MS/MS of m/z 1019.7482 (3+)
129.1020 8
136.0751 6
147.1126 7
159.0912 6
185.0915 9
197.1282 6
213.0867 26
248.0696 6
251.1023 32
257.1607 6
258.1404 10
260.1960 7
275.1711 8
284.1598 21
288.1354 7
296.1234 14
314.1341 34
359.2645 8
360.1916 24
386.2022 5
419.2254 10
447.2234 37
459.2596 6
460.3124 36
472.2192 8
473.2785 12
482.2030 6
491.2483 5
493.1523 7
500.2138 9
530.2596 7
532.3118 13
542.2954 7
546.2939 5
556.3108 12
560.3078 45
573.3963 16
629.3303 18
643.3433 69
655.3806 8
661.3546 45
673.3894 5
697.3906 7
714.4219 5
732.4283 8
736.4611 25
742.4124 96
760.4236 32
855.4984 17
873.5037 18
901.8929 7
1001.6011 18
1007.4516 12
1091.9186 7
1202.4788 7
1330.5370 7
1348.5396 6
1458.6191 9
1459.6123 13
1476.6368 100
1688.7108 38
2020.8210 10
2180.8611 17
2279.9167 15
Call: DYPDTWVC[+57.0215]SMNPDPEQDRC[+57.0215]EASEQK (probable, 90%)
Modifications: carbamidomethylation on C8 and carbamidomethylation on C19 | Elemental formula: C125H185N35O49S3 | Monoisotopic mass: 3056.2223 Da | Matched intensity: 34% | Bonds covered: 10 of 24 | Precursor neutral mass: 3056.223 Da
Fragment matches: y1-H2O+ 129.1020; Y immonium 136.0751; y1+ 147.1126; W immonium 159.0912; a2+ 251.1023; y2-H2O+ 257.1607; y2-NH3+ 258.1404; y2+ 275.1711; int. PDT-H2O 296.1234; int. PDT 314.1341; y3-H2O+ 386.2022; y4+ 491.2483; int. C[+57.0215]SMN 493.1523; int. PDTW 500.2138; y15++ 901.8929; y8+ 1007.4516; y12-H2O+ 1458.6191; y12-NH3+ 1459.6123; y12+ 1476.6368; y14+ 1688.7108; y17+ 2020.8210; y18+ 2180.8611; y19+ 2279.9167

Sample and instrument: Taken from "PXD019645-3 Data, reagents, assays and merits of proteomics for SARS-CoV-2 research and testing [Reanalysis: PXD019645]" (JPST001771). Recorded for this sample: material: cells. Digestion: trypsin. MS instrument: Orbitrap Fusion Lumos.